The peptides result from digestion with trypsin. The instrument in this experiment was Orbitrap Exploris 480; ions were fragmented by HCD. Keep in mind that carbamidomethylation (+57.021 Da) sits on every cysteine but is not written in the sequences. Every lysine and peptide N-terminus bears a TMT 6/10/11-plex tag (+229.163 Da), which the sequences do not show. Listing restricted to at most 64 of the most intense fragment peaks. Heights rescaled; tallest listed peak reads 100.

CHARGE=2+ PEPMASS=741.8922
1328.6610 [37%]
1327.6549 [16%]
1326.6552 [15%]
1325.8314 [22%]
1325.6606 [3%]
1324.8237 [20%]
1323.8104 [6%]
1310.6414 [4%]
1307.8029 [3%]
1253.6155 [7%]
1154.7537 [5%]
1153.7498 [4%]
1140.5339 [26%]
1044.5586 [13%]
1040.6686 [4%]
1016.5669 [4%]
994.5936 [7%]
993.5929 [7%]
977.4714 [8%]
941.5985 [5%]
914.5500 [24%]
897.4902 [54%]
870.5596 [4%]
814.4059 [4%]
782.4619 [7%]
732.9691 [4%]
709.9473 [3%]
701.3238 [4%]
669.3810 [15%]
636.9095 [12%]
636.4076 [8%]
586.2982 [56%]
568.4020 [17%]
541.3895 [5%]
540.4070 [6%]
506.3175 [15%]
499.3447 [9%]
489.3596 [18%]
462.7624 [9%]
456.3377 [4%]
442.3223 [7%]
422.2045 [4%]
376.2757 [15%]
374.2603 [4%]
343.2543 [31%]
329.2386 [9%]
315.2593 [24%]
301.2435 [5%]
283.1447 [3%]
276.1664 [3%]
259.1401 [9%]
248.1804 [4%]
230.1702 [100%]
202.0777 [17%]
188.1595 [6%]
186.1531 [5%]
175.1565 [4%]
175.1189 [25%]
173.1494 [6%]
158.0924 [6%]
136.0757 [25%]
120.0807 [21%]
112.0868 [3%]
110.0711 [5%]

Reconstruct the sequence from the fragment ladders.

Neutral mass 1481.770 Da (precursor m/z 741.8922, 2+).

y ions: C-terminus first, starting mass water plus a proton (19.018):
y1 175.1189: +156.1011 = R
y2 276.1664: +101.0475 = T
y4 586.2982: +310.1318 = a mass that would fit F + Y
y5 701.3238: +115.0256 = D
y6 814.4059: +113.0821 = L/I
y7 977.4714: +163.0655 = Y
y8 1140.5339: +163.0625 = Y
The whole peptide (MH+) lies 342.24 above the last y ion, matching L/I with the terminal +229.16

b ions read from the N-terminal end; the starting point is a proton (1.007):
b1 343.2543: +342.2470 = L/I with the terminal +229.16
b2 506.3175: +163.0632 = Y
b3 669.3810: +163.0635 = Y
b4 782.4619: +113.0809 = L/I
b5 897.4902: +115.0283 = D
b6 1044.5586: +147.0684 = F
Remaining mass between the last b ion and MH+ - H2O: 420.21 = residues left unassigned

Joining the ladders at b 1044.5586 and y 276.1664: 163.06 = Y

Answer: the peptide is IYYLDFYTR, with calculated mass 1481.776 Da. Note that the steps do not separate L from I.

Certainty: 99%
Ion assignments:
112.0868: Imm-R-NH3
120.0807: Imm-F
136.0757: Imm-Y
158.0924: y1-NH3
175.1189: y1
230.1702: tag ion
259.1401: y2-NH3
276.1664: y2
315.2593: a1
343.2543: b1
422.2045: y3-NH3
506.3175: b2
586.2982: y4
669.3810: b3
701.3238: y5
782.4619: b4
814.4059: y6
897.4902: b5
977.4714: y7
1016.5669: a6
1044.5586: b6
1140.5339: y8